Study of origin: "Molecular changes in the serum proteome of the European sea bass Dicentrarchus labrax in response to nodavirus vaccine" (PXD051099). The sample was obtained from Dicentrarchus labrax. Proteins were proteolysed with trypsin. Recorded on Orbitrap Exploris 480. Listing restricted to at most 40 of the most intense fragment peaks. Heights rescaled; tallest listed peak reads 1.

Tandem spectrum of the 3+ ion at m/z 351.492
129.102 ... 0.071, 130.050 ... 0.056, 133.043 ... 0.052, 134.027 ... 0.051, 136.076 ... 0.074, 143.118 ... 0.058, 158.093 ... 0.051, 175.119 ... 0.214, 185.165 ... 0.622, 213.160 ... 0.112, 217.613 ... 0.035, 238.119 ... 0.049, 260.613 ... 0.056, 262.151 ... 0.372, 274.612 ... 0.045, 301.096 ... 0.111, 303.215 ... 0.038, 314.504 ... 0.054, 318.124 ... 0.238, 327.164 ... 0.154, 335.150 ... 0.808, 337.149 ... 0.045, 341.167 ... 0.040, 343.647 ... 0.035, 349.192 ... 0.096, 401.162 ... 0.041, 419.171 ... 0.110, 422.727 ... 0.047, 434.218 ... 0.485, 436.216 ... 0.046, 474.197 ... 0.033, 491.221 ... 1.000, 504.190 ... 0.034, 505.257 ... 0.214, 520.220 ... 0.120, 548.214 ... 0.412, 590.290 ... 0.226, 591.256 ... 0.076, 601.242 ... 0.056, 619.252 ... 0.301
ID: C[Carbamidomethyl]R[Deamidated]TEAVC[Carbamidomethyl]R
Assignment confidence: 85%
Molecular formula: C39H69N15O15S2 | Calculated mass: 1051.4539 Da | Share of listed intensity explained: 50% | Protein: Protein AMBP (LOC127370529, A0A8P4GKL5) | Location: 287-294 | Neutral mass: 1051.454 Da
Ion assignments: 335.150 [y2], 434.218 [y3], 548.214 [b4], 619.252 [b5], 318.124 [b2], 505.257 [y4], 175.119 [y1], 520.220 [a4], 301.096 [b2-NH3], 419.171 [b3], 591.256 [a5], 601.242 [b5-H2O], 133.043 [a1], 158.093 [y1-NH3], 274.612 [b4++], 401.162 [b3-H2O], 217.613 [y3++]